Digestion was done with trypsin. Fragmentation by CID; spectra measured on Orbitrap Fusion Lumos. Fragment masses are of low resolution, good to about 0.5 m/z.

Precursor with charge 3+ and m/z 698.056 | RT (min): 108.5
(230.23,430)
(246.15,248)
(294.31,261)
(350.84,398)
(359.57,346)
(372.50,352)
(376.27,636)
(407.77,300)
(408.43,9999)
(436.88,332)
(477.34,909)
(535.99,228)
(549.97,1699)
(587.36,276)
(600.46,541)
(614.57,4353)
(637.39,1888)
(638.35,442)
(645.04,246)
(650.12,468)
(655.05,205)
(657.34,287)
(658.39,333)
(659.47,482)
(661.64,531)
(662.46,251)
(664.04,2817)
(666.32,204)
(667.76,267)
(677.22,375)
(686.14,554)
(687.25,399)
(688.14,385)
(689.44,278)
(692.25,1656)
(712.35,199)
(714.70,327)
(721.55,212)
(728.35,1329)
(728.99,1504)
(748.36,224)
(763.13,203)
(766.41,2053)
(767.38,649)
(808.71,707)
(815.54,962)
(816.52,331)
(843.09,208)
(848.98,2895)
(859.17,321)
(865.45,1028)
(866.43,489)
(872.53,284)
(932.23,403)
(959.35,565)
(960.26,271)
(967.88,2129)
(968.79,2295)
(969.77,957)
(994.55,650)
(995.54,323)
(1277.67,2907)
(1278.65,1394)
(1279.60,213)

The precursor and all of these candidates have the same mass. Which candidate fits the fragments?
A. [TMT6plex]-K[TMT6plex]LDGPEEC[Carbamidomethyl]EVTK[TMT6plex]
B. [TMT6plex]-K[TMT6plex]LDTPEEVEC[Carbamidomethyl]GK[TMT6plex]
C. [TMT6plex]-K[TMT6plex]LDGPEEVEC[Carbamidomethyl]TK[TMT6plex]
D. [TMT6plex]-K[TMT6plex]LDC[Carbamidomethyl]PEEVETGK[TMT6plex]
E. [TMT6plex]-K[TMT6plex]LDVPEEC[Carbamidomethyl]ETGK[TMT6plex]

C; [TMT6plex]-K[TMT6plex]LDGPEEVEC[Carbamidomethyl]TK[TMT6plex].

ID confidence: near certain, 99%
Peak assignments: 294.31 is b1 2+; 350.84 is b2 2+; 376.27 is y1; 408.43 is b3 2+; 436.88 is b4 2+; 477.34 is y2; 549.97 is b6 2+; 587.36 is b1; 614.57 is b7 2+; 637.39 is y3; 638.35 is y3 iso1; 664.04 is b8 2+; 692.25 is precursor-H2O 3+; 728.35 is b9 2+; 748.36 is y4-H2O; 766.41 is y4; 767.38 is y4 iso1; 815.54 is b3; 816.52 is b3 iso1; 859.17 is b11 2+; 865.45 is y5; 866.43 is y5 iso1; 872.53 is b4; 994.55 is y6; 995.54 is y6 iso1; 1277.67 is y9; 1278.65 is y9 iso1